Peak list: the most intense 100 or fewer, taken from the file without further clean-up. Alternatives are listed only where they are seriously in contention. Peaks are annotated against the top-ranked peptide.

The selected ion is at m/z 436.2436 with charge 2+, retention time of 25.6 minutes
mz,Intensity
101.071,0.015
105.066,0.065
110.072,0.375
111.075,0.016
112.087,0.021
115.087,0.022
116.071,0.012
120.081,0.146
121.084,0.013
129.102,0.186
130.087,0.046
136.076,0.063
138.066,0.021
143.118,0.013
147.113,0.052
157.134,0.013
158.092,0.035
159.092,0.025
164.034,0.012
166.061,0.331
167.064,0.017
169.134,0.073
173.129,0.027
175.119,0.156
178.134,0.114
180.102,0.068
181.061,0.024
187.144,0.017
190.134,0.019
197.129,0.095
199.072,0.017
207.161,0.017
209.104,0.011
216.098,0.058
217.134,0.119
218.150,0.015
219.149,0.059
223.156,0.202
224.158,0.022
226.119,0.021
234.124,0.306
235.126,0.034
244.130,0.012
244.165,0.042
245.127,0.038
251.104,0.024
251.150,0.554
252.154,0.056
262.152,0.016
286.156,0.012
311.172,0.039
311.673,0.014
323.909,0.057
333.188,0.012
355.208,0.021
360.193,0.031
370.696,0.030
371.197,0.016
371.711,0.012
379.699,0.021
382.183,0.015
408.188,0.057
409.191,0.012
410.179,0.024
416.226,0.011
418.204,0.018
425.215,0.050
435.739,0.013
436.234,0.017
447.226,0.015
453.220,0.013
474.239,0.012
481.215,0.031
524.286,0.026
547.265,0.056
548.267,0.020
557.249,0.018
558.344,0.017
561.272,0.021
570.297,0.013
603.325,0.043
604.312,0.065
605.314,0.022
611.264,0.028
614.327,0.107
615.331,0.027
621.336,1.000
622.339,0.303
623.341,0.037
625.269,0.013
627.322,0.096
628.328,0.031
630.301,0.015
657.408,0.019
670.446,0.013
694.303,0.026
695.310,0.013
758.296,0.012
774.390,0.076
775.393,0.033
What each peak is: 110.072 = immonium H; 111.075 = immonium H M+1; 112.087 = immonium R-NH3; 136.076 = immonium Y; 158.092 = y1-NH3; 169.134 = PV-CO internal; 175.119 = y1; 197.129 = PV internal; 223.156 = a2; 224.158 = a2 M+1; 245.127 = y2-NH3; 251.104 = YS internal; 251.150 = b2; 252.154 = b2 M+1; 262.152 = y2; 311.172 = y5 2+; 311.673 = y5 2+ M+1; 360.193 = PVY internal; 370.696 = y6-H2O 2+; 371.197 = y6-H2O 2+ M+1; 379.699 = y6 2+; 408.188 = y3-NH3; 409.191 = y3-NH3 M+1; 425.215 = y3; 447.226 = PVYS internal; 524.286 = y4; 603.325 = y5-H2O; 604.312 = y5-NH3; 605.314 = y5-NH3 M+1; 621.336 = y5; 622.339 = y5 M+1; 623.341 = y5 M+2
What it could be:
1) LHPVYSR: confident, 99%
Molecular formula: C40H62N12O10
Mass error: +1.7 ppm
Explained intensity: 55%
Bond coverage: 6 of 6
From protein: Inositol hexakisphosphate and diphosphoinositol-pentakisphosphate kinase 2 (PPIP5K2, O43314)
Organism: Homo sapiens
Order not shown by the fragments: none

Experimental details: The analysed material came from Homo sapiens. The proteins had been digested by trypsin. The fragmentation method was HCD, and the measurements were made on Q Exactive Plus.